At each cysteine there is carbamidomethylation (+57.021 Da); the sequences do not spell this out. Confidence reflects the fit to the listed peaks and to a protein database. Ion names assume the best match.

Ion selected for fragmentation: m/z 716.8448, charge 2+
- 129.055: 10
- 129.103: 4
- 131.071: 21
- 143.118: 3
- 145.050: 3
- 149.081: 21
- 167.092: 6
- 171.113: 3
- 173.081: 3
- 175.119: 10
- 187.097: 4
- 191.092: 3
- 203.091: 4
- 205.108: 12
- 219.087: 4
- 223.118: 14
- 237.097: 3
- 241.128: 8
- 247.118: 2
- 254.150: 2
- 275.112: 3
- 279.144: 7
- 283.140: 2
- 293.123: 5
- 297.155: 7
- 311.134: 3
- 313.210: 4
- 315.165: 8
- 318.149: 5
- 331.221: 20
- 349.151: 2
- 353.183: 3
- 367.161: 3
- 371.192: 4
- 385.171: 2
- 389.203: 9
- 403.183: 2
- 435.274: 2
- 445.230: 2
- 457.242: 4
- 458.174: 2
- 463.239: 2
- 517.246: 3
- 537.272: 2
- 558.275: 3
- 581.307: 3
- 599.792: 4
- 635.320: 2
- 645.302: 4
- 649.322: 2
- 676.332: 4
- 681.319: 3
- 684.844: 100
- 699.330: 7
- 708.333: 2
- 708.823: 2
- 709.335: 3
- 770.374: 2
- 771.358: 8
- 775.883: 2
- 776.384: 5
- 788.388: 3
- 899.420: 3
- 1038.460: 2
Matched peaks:
- 143.118: a2
- 171.113: b2
- 175.119: y1
- 254.150: b3-CH4SO
- 313.210: y2-H2O
- 318.149: b3
- 331.221: y2
- 517.246: b5
- 558.275: y9 2+
- 581.307: b6-CH4SO
- 645.302: b6
- 649.322: y11-CH4SO 2+
- 681.319: y11 2+
- 684.844: prec-CH4SO 2+
- 708.333: prec-NH3 2+
- 770.374: y6-H2O
- 771.358: y6-NH3
- 788.388: y6
- 899.420: y7-NH3
Peptide: AVM(ox)AQQPNMDRR (0.99)
Elemental formula: C56H97N21O19S2; Error: +2.8 ppm; Matched intensity: 44%; Protein match: Nonsense-mediated mRNA decay factor SMG7 (Smg7, Q5RJH6); Residues: 833-844; Observed mass: 1431.675 Da

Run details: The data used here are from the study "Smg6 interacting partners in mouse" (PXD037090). Source organism: Mus musculus. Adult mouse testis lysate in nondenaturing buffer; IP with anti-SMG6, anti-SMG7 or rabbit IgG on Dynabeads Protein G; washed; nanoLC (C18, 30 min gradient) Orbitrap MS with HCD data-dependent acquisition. For digestion, trypsin was used. Which instrument and fragmentation? LTQ Orbitrap Elite and HCD.